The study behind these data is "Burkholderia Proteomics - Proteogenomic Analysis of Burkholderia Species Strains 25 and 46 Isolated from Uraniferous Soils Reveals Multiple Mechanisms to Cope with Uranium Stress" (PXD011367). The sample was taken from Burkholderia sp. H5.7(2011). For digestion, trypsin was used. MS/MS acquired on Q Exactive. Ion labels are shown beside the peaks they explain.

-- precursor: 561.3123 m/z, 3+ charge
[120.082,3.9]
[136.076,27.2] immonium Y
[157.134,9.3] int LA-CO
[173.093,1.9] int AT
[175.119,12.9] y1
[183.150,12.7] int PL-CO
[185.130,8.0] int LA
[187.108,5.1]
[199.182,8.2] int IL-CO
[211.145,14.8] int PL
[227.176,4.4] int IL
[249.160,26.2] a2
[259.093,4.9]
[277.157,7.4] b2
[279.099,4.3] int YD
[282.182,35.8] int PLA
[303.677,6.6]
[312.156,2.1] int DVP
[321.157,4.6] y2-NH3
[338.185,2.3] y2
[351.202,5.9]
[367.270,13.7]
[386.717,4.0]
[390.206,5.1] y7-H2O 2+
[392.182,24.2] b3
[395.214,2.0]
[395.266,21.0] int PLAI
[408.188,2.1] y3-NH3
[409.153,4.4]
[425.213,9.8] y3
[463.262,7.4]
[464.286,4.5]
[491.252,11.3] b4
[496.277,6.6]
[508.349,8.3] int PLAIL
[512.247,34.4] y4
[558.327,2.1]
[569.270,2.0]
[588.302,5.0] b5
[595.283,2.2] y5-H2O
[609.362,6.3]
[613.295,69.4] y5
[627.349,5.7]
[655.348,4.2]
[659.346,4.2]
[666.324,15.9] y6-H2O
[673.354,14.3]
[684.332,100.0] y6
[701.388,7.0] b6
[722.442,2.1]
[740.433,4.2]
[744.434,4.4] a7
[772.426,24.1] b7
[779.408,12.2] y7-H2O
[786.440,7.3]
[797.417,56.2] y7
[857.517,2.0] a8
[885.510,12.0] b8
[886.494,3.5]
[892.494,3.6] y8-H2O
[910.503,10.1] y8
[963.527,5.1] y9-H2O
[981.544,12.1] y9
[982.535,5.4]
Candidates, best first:
#1 IYDVPLAILATSSYR	0.99
Modified residues: none
Chemical formula: C78H124N18O23
Theoretical neutral mass: 1680.9087 Da
Precursor error: +3.8 ppm
Explained intensity: 83%
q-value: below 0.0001
Order not shown by the fragments: I1-Y2